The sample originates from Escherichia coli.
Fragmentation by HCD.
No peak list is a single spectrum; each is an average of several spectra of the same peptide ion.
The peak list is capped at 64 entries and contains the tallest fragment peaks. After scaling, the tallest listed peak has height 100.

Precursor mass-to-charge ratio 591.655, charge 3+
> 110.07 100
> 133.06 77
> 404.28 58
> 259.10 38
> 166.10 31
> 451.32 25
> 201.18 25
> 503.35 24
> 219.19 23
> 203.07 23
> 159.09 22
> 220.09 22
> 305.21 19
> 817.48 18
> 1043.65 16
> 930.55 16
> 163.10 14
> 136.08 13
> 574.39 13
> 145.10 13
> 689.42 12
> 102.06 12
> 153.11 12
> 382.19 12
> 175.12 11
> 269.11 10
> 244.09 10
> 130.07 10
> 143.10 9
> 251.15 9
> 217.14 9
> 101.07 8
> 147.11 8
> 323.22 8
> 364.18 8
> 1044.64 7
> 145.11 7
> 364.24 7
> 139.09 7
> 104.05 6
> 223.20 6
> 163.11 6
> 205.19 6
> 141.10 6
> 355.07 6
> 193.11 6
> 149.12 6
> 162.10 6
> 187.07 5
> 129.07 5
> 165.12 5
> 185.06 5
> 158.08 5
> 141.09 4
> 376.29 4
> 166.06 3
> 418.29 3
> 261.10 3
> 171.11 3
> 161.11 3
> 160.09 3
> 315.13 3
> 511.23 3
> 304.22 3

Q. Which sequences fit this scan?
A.
* [iTRAQ8plex]-VVAN[Deamidated]QIIHMLESN (prob. 99%)

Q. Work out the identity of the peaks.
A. 101.07 [imm Q]; 102.06 [imm E]; 104.05 [imm M]; 110.07 [imm H]; 133.06 [y1]; 171.11 [int VA]; 187.07 [int AN[Deamidated]]; 203.07 [y2-NH3]; 220.09 [y2]; 244.09 [int N[Deamidated]Q]; 251.15 [int IH]; 269.11 [int HM]; 305.21 [intact tag]; 315.13 [int AN[Deamidated]Q]; 364.24 [int IIH]; 376.29 [a1]; 382.19 [int IHM]; 404.28 [b1]; 503.35 [b2]; 511.23 [int HMLE]; 574.39 [b3]; 689.42 [b4]; 817.48 [b5]; 930.55 [b6]; 1043.65 [b7]; 1044.64 [b7+i]

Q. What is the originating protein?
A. Shikimate kinase 1 (aroK, P0A6D7), residues 161 to 173.

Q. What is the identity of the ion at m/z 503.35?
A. That peak, m/z 503.35, is b2: the first 2 residues (VV), charge 1+.

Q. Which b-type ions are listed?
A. b1, b2, b3, b4, b5, b6 and b7.